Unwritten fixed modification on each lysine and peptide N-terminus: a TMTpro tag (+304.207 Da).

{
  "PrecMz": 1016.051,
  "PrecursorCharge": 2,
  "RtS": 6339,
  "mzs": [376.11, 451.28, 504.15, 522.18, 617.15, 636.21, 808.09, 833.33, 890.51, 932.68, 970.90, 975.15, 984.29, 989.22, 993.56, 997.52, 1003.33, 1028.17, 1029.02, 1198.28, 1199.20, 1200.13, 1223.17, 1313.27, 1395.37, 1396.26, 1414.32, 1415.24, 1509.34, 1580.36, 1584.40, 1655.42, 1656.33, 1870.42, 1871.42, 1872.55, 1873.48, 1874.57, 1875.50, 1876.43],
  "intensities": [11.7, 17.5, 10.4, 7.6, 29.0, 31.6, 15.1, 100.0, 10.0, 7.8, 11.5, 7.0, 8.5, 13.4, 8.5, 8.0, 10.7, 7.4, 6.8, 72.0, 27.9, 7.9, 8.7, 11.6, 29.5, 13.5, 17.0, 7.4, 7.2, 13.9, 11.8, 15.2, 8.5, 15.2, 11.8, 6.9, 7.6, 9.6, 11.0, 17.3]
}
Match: AAGITDGLGYGDNAK
Match probability: 99%
Mods: only the fixed ones
Calculated mass: 2030.0930 Da
Bonds covered: 10 of 14
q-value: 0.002
Measured neutral mass: 2030.087 Da
Order taken from the database: G3-I4, G7-L8, G9-Y10, G11-D12
Peak identities:
| m/z | ion |
|---|---|
| 451.28 | y1 |
| 522.18 | y2 |
| 636.21 | y3 |
| 808.09 | y5 |
| 1028.17 | y7 |
| 1198.28 | y9 |
| 1313.27 | y10 |
| 1414.32 | y11 |
| 1584.40 | y13 |
| 1655.42 | y14 |
| 376.11 | b1 |
| 617.15 | b4 |
| 833.33 | b6 |
| 1003.33 | b8 |
| 1223.17 | b10 |
| 1395.37 | b12 |
| 1509.34 | b13 |
| 1580.36 | b14 |
| 975.15 | a8 |
| 504.15 | b3 or y2-H2O |
| 1199.20 | y9 isotope |
| 1396.26 | b12 isotope |
| 1415.24 | y11 isotope |
| 1656.33 | y14 isotope |

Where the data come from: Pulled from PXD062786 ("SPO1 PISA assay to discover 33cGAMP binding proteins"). Sample organism: Bacillus phage SPO1. The sample: material: phage-infected cell lysate; extract: soluble protein after heat treatment (PISA); multiplexed conditions: buffer control, 3′3′-cGAMP 200 µM, 3′3′-cGG 200 µM; heat gradient 48–58 °C. Cleaved with trypsin. Fragmentation was carried out by CID, with Orbitrap Eclipse as the instrument. The fragment scans are low resolution (about ±0.5 m/z).